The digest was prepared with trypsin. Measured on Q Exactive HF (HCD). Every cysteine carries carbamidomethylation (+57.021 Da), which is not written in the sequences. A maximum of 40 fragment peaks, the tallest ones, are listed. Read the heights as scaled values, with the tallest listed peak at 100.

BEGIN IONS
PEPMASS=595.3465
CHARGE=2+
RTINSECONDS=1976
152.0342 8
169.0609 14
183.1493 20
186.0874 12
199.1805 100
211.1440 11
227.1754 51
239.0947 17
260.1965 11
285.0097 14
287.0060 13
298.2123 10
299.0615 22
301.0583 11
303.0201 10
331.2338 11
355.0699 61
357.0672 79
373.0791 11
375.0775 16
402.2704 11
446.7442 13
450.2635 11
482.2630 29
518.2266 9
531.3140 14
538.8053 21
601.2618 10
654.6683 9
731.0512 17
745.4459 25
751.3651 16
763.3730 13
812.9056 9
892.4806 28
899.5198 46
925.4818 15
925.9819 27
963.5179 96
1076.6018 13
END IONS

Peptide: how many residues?
It has 10 residues.

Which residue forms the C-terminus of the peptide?
K, that is, lysine.

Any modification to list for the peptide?
Yes, the peptide is modified: oxidation on M4 and hydroxyisobutyrylation on K5.

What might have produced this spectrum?
1) ILAM[Oxidation]K[hydroxyisobutyryl]EAALK | 90%

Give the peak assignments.
260.1965 is y_2 | 331.2338 is y_3 | 402.2704 is y_4 | 531.3140 is y_5 | 745.4459 is y_6 | 892.4806 is y_7 | 446.7442 is y_7^2 | 963.5179 is y_8 | 482.2630 is y_8^2 | 1076.6018 is y_9 | 538.8053 is y_9^2 | 227.1754 is b_2 | 298.2123 is b_3 | 899.5198 is y_8-64 | 450.2635 is y_8-64^2 | 199.1805 is a_2

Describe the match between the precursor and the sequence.
The calculated m/z is 595.3467, so the error is -0.3 ppm.

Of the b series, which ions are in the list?
b2 and b3.